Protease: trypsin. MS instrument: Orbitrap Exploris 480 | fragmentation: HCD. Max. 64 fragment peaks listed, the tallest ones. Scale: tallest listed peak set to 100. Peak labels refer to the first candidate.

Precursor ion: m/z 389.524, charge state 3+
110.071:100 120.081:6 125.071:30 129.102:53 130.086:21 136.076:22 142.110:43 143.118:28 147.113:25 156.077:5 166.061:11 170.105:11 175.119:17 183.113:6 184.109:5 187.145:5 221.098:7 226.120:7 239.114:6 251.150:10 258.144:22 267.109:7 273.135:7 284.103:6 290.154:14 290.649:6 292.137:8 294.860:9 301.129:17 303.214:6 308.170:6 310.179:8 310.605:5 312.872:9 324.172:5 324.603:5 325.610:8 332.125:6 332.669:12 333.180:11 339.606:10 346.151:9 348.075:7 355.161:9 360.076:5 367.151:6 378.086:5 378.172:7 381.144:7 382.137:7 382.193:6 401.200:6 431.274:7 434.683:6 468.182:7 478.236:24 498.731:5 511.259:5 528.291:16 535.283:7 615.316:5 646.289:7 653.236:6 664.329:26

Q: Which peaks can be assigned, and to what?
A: y(1) (147.113), y(2) (310.179), y(5) (664.329), y(5)++ (332.669), y(6)++ (401.200), y(8)++ (478.236), y(1)-H2O (129.102), y(1)-NH3 (130.086), b(6)-NH3++ (292.137), a(2) (184.109), int. PQE (355.161), Imm-H (110.071), Imm-Y (136.076)

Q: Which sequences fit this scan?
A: NPPGHPQEYK
Certainty: very strong
Competing matches: n/a